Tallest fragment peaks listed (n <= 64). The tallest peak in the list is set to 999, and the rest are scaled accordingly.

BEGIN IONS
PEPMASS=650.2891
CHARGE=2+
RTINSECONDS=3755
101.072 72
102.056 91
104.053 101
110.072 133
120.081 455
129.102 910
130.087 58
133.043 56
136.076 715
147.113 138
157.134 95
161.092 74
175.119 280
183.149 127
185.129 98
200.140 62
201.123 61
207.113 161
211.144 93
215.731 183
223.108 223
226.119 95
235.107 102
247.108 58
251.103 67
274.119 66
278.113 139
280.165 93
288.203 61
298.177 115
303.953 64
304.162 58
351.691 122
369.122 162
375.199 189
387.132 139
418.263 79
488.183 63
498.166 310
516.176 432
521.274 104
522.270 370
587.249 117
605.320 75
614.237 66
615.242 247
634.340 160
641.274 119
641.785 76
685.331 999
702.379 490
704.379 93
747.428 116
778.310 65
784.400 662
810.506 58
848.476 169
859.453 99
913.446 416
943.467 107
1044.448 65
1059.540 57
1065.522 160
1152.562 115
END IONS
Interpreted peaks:
mz,ion
102.056,imm E
120.081,imm F
136.076,imm Y
175.119,y1
304.162,y2
369.122,b3-H2O
375.199,y3
387.132,b3
488.183,a4
498.166,b4-H2O
516.176,b4
521.274,y8++
522.270,y4
587.249,a5
615.242,b5
685.331,y5
778.310,b6
784.400,y6
913.446,y7
Best match: C[Pyro-carbamidomethyl]DKEVYFAER (moderate)

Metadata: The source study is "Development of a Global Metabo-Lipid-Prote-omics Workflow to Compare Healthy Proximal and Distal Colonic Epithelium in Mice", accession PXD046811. The biological material was derived from Mus musculus. The sample: genotype: wild type; health: healthy. The digestion used trypsin. Instrument: Q Exactive HF-X (fragmentation by HCD).